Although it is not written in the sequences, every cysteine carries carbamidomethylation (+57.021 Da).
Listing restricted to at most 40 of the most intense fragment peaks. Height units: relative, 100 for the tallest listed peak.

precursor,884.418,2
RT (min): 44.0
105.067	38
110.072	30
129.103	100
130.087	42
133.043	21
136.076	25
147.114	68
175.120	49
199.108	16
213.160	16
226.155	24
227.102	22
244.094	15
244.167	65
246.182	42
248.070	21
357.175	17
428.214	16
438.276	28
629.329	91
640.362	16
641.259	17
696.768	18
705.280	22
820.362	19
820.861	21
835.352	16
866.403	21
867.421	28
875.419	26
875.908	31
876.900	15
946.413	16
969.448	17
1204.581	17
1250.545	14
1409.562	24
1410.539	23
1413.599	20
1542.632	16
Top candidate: KPEYDSNMSNNEIVK
Est. probability: 0.90
Close rivals: none
Chemical formula: C74H118N20O28S; Cleavages seen: 6 of 14; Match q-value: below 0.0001; Source protein: Histidine protein kinase SLN1 (SLN1, Q5A872); Location: 937-951; Observed mass: 1766.821 Da
Peaks accounted for: 129.103 -> y1-H2O; 130.087 -> y1-NH3; 136.076 -> immonium Y; 147.114 -> y1; 226.155 -> b2; 246.182 -> y2; 357.175 -> internal-NEI; 696.768 -> b12-NH3(2+); 705.280 -> b12(2+); 820.362 -> y14(2+); 820.861 -> y14(2+) isotope; 875.419 -> precursor-H2O(2+); 875.908 -> precursor-NH3(2+); 1250.545 -> y11; 1409.562 -> b12

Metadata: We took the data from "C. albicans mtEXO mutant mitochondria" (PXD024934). Species sampled: Candida albicans. The sample: material: isolated mitochondria; extract: FASP trypsin digest. Enzyme used for proteolysis: trypsin. The peptide ions were fragmented by HCD; the mass spectrometer was LTQ Orbitrap Elite.